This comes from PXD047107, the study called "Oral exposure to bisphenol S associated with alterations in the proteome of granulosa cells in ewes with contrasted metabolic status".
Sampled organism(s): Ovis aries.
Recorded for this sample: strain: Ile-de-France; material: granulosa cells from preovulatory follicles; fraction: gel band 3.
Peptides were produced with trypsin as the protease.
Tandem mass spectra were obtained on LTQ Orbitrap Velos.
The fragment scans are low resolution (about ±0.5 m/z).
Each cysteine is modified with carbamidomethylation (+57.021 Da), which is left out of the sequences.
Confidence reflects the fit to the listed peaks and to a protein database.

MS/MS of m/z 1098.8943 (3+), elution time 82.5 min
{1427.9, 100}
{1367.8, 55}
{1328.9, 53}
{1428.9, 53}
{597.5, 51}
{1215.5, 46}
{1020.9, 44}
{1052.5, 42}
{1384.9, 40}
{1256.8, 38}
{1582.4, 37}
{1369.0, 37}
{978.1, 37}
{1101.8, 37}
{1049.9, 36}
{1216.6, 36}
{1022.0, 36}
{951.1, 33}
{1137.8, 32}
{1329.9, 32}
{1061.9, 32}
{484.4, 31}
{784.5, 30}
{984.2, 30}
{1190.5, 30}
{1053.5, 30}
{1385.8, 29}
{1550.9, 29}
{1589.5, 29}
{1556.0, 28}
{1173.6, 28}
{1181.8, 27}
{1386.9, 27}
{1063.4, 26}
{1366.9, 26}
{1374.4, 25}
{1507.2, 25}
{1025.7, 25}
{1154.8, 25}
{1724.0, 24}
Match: IRTIISSSNENLVQNLKETLQETAQETVN and a sodium ion in place of a proton (+21.982 Da), position not fixed by the fragments
Certainty: 30%
Competing matches: something unlisted (confidence 70%)
Peak annotations: {"y4": 484.4, "y7": 784.5, "y10": 1154.8, "y12": 1384.9, "y17++": 984.2, "b5": 597.5, "b10": 1101.8, "b11": 1215.5, "b12": 1328.9, "b13": 1427.9, "b14": 1556.0, "b18++": 1020.9, "y12-H2O": 1366.9, "b11 13C": 1216.6, "b12 13C": 1329.9, "y12 13C": 1385.8, "b13 13C": 1428.9}